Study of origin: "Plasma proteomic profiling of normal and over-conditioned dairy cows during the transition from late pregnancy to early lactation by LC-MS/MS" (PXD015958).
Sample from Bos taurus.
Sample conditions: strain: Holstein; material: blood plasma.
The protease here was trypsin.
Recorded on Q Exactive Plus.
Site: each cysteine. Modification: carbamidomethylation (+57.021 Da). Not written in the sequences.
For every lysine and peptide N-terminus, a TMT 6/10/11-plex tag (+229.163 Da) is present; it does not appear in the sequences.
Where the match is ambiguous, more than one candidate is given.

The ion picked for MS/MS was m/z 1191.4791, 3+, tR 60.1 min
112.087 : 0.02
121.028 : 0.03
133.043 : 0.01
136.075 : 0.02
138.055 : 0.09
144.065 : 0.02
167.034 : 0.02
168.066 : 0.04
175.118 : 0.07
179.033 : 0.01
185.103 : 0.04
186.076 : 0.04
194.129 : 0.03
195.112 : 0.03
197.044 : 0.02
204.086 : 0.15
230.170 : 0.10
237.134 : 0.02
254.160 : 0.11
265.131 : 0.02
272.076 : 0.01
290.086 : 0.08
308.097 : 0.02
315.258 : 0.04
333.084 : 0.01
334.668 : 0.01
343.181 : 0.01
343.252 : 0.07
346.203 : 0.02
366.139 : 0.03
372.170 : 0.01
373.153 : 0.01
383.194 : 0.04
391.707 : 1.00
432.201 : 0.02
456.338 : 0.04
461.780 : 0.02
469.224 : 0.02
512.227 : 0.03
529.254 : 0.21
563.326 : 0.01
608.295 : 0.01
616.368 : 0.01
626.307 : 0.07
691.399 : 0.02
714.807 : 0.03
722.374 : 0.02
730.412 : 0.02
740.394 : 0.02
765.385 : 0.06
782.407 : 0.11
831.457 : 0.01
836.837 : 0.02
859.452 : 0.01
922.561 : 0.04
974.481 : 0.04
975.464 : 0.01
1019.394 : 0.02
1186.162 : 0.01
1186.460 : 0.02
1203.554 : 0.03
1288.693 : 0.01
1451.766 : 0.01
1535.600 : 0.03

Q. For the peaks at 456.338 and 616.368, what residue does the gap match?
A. The distance between the peaks is 160.030, which fits the residue mass of cysteine (C) with carbamidomethylation, 160.031.

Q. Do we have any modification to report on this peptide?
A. No, nothing to report.

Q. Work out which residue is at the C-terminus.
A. Arginine, R.

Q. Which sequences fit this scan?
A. LLCNEDNDCGDYSDEDNCEQDPRPPCR (0.99)

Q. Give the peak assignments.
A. 175.118 y1 +R; 432.201 y3 +PC; 529.254 y4 +P; 265.131 y4++; 343.181 y5++ +R; 782.407 y6 +P; 391.707 y6++; 714.807 y11++; 836.837 y13++ +ED; 1019.394 y16++ +YSD; 343.252 b1 +L; 456.338 b2 +L; 616.368 b3 +C; 730.412 b4 +N; 859.452 b5 +E; 974.481 b6 +D; 1203.554 b8 +ND; 512.227 y4-NH3; 334.668 y5-NH3++; 765.385 y6-NH3; 383.194 y6-NH3++; 315.258 a1; 831.457 a5; 195.112 internal PP; 254.160 internal PR; 333.084 internal DCG; 608.295 internal PRPPC; 112.087 imm R-NH3; 133.043 imm C(cam); 136.075 imm Y; 230.170 cleaved tag